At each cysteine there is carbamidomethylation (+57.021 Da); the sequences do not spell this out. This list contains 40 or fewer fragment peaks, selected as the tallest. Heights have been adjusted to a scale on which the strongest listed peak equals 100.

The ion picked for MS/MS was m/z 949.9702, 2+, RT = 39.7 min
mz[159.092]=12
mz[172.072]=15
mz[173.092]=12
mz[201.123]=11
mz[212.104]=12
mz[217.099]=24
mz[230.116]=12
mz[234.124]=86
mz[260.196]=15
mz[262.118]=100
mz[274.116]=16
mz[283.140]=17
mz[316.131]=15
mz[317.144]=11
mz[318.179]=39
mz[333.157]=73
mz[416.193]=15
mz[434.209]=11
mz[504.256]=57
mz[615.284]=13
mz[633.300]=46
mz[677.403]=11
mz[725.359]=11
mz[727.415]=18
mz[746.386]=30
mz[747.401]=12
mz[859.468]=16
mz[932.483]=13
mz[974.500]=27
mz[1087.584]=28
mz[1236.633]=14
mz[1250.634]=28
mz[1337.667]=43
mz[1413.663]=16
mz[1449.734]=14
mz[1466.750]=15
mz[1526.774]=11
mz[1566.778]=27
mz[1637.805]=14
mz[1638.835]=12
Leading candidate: NFATQSYIDIIEWGNK [99%]
Modifications: none
Monoisotopic mass: 1897.9210 Da
Bonds covered: 12 of 15
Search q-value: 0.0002
Neutral mass: 1897.926 Da
Annotated peaks: 262.118 = b2 | 234.124 = a2 | 333.157 = b3 | 504.256 = y4 | 633.300 = y5 | 1337.667 = y11 | 318.179 = y3 | 746.386 = y6 | 1250.634 = y10 | 1087.584 = y9 | 974.500 = y8 | 1566.778 = y13 | 859.468 = y7 | 316.131 = b3-NH3 | 416.193 = b4-H2O | 172.072 = int(GN) | 1637.805 = y14 | 615.284 = y5-H2O | 173.092 = int(AT) | 212.104 = int(TQ-H2O) | 230.116 = int(TQ) | 159.092 = imm. W | 317.144 = int(TQS) | 434.209 = b4

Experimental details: Conditions of this sample: organism: Plasmodium falciparum; strain: NF54; extract: streptavidin pull-down of biotinylated proteins; method: nanoLC-MS/MS Orbitrap Exploris 480 DDA positive mode. Digestion protease: trypsin. Fragmented using HCD.